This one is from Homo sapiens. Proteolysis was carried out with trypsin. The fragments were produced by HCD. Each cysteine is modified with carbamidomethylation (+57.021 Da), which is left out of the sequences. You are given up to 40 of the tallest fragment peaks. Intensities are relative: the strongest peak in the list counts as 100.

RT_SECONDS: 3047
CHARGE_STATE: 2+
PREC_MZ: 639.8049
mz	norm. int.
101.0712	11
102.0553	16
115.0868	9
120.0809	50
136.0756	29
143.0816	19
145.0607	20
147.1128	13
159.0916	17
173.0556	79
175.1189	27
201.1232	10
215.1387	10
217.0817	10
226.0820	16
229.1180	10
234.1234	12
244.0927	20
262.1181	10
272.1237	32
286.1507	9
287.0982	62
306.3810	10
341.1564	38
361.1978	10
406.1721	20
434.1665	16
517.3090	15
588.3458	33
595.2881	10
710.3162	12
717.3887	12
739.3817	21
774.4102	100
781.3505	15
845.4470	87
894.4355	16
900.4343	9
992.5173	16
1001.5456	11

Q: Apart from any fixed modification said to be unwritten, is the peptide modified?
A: Yes, it carries carbamylation on the N-terminus.

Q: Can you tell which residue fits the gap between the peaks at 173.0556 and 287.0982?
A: Taking the difference yields 114.0426, in agreement with asparagine (N), residue mass 114.0429.

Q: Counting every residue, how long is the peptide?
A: Length: 11 residues.

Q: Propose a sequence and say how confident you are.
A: {"[Carbamyl]-ENFAGEATLQR": "firm"}

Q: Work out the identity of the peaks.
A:
175.1189 y1
517.3090 y4
588.3458 y5
717.3887 y6
774.4102 y7
845.4470 y8
992.5173 y9
173.0556 b1
287.0982 b2
434.1665 b3
286.1507 y2-NH3
145.0607 a1
406.1721 a3
215.1387 TL internal
234.1234 NF-CO internal
262.1181 NF internal
101.0712 imm Q
102.0553 imm E
120.0809 imm F

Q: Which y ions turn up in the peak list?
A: y1, y4, y5, y6, y7, y8 and y9.

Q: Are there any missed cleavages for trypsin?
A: No.

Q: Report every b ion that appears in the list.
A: b1, b2 and b3.